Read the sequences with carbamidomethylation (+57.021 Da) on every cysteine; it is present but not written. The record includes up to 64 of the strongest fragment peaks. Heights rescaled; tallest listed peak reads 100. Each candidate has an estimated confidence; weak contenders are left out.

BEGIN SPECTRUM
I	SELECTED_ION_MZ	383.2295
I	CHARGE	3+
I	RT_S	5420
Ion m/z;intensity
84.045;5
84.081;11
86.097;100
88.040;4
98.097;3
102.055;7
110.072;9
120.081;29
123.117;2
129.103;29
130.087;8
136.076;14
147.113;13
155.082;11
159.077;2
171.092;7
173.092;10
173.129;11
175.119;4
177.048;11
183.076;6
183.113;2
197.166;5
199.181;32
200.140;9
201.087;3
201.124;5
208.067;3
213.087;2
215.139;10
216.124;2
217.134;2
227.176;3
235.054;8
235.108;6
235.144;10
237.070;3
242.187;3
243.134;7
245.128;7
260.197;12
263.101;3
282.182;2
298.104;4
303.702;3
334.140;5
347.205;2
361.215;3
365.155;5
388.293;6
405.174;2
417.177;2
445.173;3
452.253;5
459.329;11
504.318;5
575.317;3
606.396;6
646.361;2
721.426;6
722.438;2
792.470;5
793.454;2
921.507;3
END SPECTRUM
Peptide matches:
- LIEADFAKLK 0.99
Calculated monoisotopic mass: 1146.6649 Da
Share of listed intensity explained: 71%
Protein: Large ribosomal subunit protein uL3 (rpl-3, P50880)
Protein's organism: Caenorhabditis elegans
Peak assignments: imm. E-H2O at 84.05, imm. K-NH3 at 84.08, imm. L/I at 86.10, imm. D at 88.04, imm. E at 102.06, imm. F at 120.08, y1-H2O at 129.10, y1-NH3 at 130.09, y1 at 147.11, internal-EA-CO at 173.09, internal-EA-H2O at 183.08, a2 at 199.18, internal-AK at 200.14, internal-EA at 201.09, internal-IE-CO at 215.14, b2 at 227.18, internal-DF-CO at 235.11, y2-H2O at 242.19, internal-IE at 243.13, y2 at 260.20, internal-DF at 263.10, y5++ at 303.70, internal-ADF at 334.14, internal-FAK at 347.21, y6++ at 361.22, y3 at 388.29, internal-ADFA at 405.17, y8-H2O++ at 452.25, y4 at 459.33, y5 at 606.40, y6 at 721.43, y7 at 792.47, y8 at 921.51

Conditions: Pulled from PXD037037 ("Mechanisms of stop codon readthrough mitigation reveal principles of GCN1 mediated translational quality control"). Species listed for the study: Caenorhabditis elegans and Homo sapiens. Proteins were digested with trypsin. For these measurements the instrument was Q Exactive HF and fragmentation was done by HCD.